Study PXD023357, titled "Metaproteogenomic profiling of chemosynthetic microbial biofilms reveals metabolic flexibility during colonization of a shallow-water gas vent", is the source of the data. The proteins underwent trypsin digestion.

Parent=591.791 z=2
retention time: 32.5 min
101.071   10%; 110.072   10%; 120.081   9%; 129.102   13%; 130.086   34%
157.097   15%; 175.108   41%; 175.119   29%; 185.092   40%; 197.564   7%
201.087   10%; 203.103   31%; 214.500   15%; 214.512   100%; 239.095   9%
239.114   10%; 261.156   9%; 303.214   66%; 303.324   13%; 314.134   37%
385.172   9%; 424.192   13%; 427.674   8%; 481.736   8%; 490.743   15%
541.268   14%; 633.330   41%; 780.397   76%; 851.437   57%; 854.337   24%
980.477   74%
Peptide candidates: {"TTEAFSQDKR": "99%"}
Molecular formula: C49H79N15O19
Calculated monoisotopic mass: 1181.5677 Da
Explained intensity: 67%
Bond coverage: 7 of 9
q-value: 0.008
Measured neutral mass: 1181.567 Da
Order taken from the database: S6-D8
Labelled peaks:
101.071   10% imm(Q); 110.072   10% n/a; 120.081   9% imm(F); 129.102   13% n/a; 130.086   34% n/a
157.097   15% n/a; 175.108   41% a2; 175.119   29% y1; 185.092   40% b2-H2O; 197.564   7% n/a
201.087   10% int(EA); 203.103   31% b2; 214.500   15% n/a; 214.512   100% n/a; 239.095   9% n/a
239.114   10% n/a; 261.156   9% n/a; 303.214   66% y2; 303.324   13% n/a; 314.134   37% b3-H2O
385.172   9% b4-H2O; 424.192   13% n/a; 427.674   8% n/a; 481.736   8% y8-H2O 2+; 490.743   15% y8 2+
541.268   14% y9 2+; 633.330   41% y5; 780.397   76% y6; 851.437   57% y7; 854.337   24% n/a
980.477   74% y8